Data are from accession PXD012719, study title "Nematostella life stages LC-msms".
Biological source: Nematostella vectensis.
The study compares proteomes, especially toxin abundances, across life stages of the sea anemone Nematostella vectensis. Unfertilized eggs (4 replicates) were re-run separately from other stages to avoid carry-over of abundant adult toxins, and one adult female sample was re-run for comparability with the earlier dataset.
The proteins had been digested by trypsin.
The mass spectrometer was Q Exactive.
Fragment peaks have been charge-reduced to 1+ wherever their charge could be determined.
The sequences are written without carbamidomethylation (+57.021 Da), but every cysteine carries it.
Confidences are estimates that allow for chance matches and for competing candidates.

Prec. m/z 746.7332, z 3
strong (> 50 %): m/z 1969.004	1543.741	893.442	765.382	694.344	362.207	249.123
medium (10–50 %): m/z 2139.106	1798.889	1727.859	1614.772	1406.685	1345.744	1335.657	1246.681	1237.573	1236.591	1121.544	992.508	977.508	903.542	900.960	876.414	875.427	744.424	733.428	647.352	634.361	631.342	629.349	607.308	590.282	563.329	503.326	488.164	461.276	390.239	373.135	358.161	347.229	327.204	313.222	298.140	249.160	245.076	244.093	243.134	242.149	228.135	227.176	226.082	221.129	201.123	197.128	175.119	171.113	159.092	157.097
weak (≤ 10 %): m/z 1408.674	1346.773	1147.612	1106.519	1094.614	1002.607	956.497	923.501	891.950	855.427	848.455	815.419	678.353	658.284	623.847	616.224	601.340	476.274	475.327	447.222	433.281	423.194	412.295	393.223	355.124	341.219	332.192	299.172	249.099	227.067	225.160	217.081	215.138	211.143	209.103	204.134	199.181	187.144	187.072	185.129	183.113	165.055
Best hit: VGIGLAIAHAVDEVQASMESIK (prob. 0.99)
Calculated mass: 2237.1726 Da | Error: +2.3 ppm | Matched intensity: 55% | Backbone bonds with an ion: 19 of 21 | From protein: Serine aminopeptidase S33 domain-containing protein (NEMVEDRAFT_v1g195674, A7T3M9) | Position in protein: 211-232 | Neutral mass: 2237.178 Da
Peaks accounted for: 1969.00 y19; 765.38 y7; 893.44 y8; 1543.74 y14; 694.34 y6; 2139.11 y21; 1246.68 b13; 1798.89 y17; 876.41 y8-NH3; 1406.69 y13; 1335.66 y12; 228.14 internal VQ; 242.15 internal GLA; 875.43 y8-H2O; 992.51 y9; 1236.59 y11; 347.23 y3; 327.20 b4; 1121.54 y10; 245.08 internal DE; 1614.77 y15; 607.31 y5; 201.12 internal SI; 171.11 internal GI; 1727.86 y16; 590.28 y5-NH3; 157.10 b2; 1345.74 b14; 903.54 b10; 855.43 y16-H2O 2+; 209.10 internal AH; 185.13 internal LA; 341.22 internal GIGL; 393.22 internal AIAH; 183.11 internal SI-H2O; 476.27 y4; 956.50 y18 2+; 623.85 b13 2+; 1002.61 b11; 447.22 y8 2+; 299.17 internal VQA; 217.08 internal ES; 227.07 internal DE-H2O